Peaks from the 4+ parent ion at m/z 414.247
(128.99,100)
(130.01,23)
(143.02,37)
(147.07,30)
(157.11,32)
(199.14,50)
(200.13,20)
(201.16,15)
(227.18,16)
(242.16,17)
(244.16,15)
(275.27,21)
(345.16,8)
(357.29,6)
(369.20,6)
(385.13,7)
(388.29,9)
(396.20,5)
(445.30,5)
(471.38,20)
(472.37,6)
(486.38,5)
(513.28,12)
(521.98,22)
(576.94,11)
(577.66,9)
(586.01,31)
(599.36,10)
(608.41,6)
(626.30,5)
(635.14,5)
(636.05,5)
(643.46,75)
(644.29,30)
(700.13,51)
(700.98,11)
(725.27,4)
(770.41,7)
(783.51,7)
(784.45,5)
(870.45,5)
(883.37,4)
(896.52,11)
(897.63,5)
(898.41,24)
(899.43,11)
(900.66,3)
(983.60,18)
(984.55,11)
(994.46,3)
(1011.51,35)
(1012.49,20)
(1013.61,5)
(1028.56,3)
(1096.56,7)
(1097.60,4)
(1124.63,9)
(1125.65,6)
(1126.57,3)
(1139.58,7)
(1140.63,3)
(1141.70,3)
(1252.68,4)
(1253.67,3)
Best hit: AALLDQIREGAQLKK
Posterior probability: 0.99
PTMs: none
Formula: C72H128N22O22
Monoisotopic mass: 1652.9574 Da
Matched intensity: 43%
Bond coverage: 9 of 14
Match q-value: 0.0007
From protein: Actin nucleation-promoting factor WASL (WASL, O00401)
Residues: 407-421
Protein's organism: Homo sapiens
Observed mass: 1652.959 Da
Residues whose order the peaks leave open: R8-Q12
Identified fragments: y(1)-H2O 128.99, b(2) 143.02, y(1) 147.07, y(2) 275.27, b(4) 369.20, y(3) 388.29, y(9)-NH3(2+) or y(9)-H2O(2+) 513.28, y(9)(2+) 521.98, y(10)-H2O(2+) 576.94, y(10)(2+) 586.01, y(6)-H2O 626.30, y(11)(2+) 643.46, y(12)(2+) 700.13, b(7) 725.27

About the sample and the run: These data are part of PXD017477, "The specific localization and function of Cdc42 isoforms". Sample source (organism): Homo sapiens. Sample details: strain: HEK; material: cell lysate; extract: GFP-Trap immunoprecipitation, on-bead trypsin/LysC digest; time: 2 days after transfection. Protease used: trypsin. Note that the data were acquired on Orbitrap Fusion with HCD fragmentation. The fragment scans are low resolution (about ±0.5 m/z).